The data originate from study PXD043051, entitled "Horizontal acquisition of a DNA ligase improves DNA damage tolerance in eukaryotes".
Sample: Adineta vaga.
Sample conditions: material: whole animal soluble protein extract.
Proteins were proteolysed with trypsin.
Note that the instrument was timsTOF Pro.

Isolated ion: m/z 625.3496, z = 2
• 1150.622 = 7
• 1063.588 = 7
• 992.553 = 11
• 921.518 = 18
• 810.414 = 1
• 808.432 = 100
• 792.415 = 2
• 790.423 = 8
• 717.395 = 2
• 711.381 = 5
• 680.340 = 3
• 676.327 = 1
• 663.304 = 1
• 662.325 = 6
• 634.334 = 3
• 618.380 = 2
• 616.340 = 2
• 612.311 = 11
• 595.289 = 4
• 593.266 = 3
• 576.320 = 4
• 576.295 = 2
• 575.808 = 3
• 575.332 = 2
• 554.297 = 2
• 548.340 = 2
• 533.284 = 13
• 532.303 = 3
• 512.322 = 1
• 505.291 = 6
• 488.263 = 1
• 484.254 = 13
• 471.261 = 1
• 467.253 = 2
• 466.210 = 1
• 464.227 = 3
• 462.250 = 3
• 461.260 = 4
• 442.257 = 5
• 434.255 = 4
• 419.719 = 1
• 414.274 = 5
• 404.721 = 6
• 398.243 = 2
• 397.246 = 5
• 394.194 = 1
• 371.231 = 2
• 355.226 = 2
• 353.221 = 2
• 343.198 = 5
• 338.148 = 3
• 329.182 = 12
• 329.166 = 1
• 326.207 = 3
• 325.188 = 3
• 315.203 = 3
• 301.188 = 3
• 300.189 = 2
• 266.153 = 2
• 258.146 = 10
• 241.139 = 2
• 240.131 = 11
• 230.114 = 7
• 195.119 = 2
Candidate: VSAALPVQHAEK
Match confidence: 99%
Modifications: none; Chemical formula: C55H92N16O17; Monoisotopic mass: 1248.6826 Da; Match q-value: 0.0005; Precursor neutral mass: 1248.685 Da; Order taken from the database: H9-K12
Marked peaks:
484.25 y4+
612.31 y5+
711.38 y6+
808.43 y7+
404.72 y7++
921.52 y8+
461.26 y8++
992.55 y9+
1063.59 y10+
532.30 y10++
1150.62 y11+
575.81 y11++
258.15 b3+
329.18 b4+
595.29 y5-NH3+
790.42 y7-H2O+
488.26 y9-NH3++
240.13 b3-H2O+
301.19 a4+
616.34 precursor-H2O++
230.11 int SAA
325.19 int PVQ
338.15 int HAE
343.20 int SAAL
353.22 int AALP
462.25 int PVQH
533.28 int PVQHA
662.33 int PVQHAE